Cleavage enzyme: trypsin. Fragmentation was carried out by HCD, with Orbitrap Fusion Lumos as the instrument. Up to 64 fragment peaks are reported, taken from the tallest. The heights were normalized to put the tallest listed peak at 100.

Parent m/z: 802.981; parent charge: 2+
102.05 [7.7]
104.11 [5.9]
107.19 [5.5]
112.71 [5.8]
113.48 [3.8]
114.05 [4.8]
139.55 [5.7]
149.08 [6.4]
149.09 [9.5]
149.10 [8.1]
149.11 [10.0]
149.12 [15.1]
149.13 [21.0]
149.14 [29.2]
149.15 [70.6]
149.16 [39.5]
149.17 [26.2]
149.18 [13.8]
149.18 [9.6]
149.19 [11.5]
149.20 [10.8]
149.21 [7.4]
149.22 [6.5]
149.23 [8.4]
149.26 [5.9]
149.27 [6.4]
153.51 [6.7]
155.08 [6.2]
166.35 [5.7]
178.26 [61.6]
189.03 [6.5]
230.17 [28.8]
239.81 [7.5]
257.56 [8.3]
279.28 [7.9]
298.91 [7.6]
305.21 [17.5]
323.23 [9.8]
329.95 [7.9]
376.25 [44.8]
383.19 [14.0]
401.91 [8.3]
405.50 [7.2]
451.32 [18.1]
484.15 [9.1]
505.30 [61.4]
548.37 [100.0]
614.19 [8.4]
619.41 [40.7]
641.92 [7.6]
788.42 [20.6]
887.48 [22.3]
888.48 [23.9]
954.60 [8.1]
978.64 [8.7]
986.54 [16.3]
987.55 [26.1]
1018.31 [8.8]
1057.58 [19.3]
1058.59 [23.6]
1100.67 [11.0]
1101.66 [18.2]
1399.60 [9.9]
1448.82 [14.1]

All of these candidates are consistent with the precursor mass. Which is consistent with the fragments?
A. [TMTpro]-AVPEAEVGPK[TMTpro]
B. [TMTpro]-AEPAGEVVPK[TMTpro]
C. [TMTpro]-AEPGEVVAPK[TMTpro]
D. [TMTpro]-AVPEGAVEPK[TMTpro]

C, i.e. [TMTpro]-AEPGEVVAPK[TMTpro].

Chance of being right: 0.99
Explained peaks: 102.05 (E immonium) | 305.21 (tag ion) | 376.25 (b1) | 383.19 (int. PGEV) | 451.32 (y1) | 505.30 (b2) | 548.37 (y2) | 619.41 (y3) | 788.42 (b5) | 887.48 (b6) | 888.48 (b6 iso1) | 986.54 (b7) | 1057.58 (b8) | 1058.59 (b8 iso1) | 1100.67 (y8)